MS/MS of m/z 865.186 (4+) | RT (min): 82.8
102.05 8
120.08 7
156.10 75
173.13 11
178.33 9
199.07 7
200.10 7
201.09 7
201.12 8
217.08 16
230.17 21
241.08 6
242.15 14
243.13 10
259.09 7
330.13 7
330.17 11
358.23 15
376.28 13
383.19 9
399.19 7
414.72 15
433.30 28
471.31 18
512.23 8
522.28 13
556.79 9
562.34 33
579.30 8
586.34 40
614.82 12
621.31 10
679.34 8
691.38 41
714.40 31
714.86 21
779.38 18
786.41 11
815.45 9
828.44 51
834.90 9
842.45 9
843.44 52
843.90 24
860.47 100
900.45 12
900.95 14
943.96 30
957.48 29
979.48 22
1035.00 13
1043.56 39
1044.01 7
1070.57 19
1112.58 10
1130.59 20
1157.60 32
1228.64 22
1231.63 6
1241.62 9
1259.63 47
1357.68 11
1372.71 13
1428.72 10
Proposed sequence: [+229.1629]-QIDQEK[+72.0211]SELQASLEEAEASLEHEEGK[+229.1629] (0.75)
Observed mass: 3456.715 Da
Fragment matches:
* 102.05 = immonium E
* 173.13 = int. SL-CO
* 199.07 = int. SE-H2O
* 200.10 = int. QA
* 201.09 = int. EA
* 201.12 = int. SL
* 217.08 = int. SE
* 230.17 = cleaved tag
* 241.08 = int. EE-H2O
* 242.15 = int. LQ
* 243.13 = int. EL
* 259.09 = int. EE
* 330.13 = int. EEA
* 330.17 = int. EK[+72.0211]
* 358.23 = b1
* 376.28 = y1
* 414.72 = y5++
* 433.30 = y2
* 471.31 = b2
* 522.28 = b6++
* 556.79 = b7-H2O++
* 562.34 = y3
* 579.30 = y8++
* 586.34 = b3
* 614.82 = y9++
* 621.31 = b8-H2O++
* 679.34 = y10++
* 691.38 = y4
* 714.40 = b4
* 714.86 = y11++
* 779.38 = y12++
* 786.41 = b11++
* 815.45 = a5
* 828.44 = y5
* 834.90 = y13-H2O++
* 843.44 = b5
* 843.90 = y13++
* 900.45 = y14++
* 900.95 = y14++ isotope
* 943.96 = y15++
* 957.48 = y6
* 979.48 = y16++
* 1035.00 = y17-NH3++
* 1043.56 = b6
* 1070.57 = y7
* 1112.58 = b7-H2O
* 1130.59 = b7
* 1157.60 = y8
* 1228.64 = y9
* 1231.63 = a8
* 1241.62 = b8-H2O
* 1259.63 = b8
* 1357.68 = y10
* 1372.71 = b9
* 1428.72 = y11

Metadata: This sample is of Mus musculus origin. Sample details: strain: C57BL/6J; material: quadriceps muscle; extract: TiO2 phosphopeptide enrichment (acetyl-lysine flow-through); sex: female; mixed groups: young, aged, aged + Corylin, pooled reference. Proteins were cut into peptides with trypsin. The spectra were recorded on Orbitrap Fusion Lumos.